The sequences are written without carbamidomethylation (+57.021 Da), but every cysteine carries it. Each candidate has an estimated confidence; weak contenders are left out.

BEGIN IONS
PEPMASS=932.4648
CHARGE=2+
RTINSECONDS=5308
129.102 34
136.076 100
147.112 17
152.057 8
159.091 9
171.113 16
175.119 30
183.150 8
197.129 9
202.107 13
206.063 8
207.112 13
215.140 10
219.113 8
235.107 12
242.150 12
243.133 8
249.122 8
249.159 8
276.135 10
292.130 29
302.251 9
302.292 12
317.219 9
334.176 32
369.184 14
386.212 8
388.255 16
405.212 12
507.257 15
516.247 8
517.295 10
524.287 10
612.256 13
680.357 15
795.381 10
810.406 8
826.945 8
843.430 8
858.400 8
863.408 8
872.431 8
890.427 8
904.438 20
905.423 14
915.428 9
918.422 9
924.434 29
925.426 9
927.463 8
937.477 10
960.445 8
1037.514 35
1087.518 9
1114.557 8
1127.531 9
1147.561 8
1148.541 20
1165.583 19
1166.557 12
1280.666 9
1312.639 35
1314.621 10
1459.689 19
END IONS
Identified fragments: y1 (147.11) | y3 (317.22) | y4 (388.26) | y5 (517.30) | y6 (680.36) | y7 (795.38) | y8 (924.43) | y9 (1037.51) | y10 (1165.58) | y11 (1312.64) | y12 (1459.69) | b2 (171.11) | b3 (334.18) | b4 (405.21) | y1-H2O (129.10) | y10-H2O (1147.56) | y10-NH3 (1148.54) | b10-H2O (1166.56) | int YA-CO (207.11) | int LE-CO (215.14) | int AF (219.11) | int YA (235.11) | int QL (242.15) | int LE (243.13) | int FQ (276.14) | int GYA (292.13) | imm(Y) (136.08)
Hits:
1) LGYAFFQLEDYEAAVK	very strong
Chemical formula: C89H126N18O26; Calculated mass: 1862.9091 Da; Precursor error: +3.2 ppm; Bonds covered: 13 of 15; Protein: Uncharacterized protein (Esi_0177_0024, D7FN86); Location: 252-267; Species: Ectocarpus siliculosus

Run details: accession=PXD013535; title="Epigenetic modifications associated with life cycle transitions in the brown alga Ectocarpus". The sample was sourced from Ectocarpus siliculosus. Conditions of this sample: strain: Ec32; material: histones from isolated nuclei; extract: acid-extracted histones, SDS-PAGE gel band, protease digest. The proteins had been digested by trypsin. Fragment spectra were generated by HCD and measured on Q Exactive HF-X.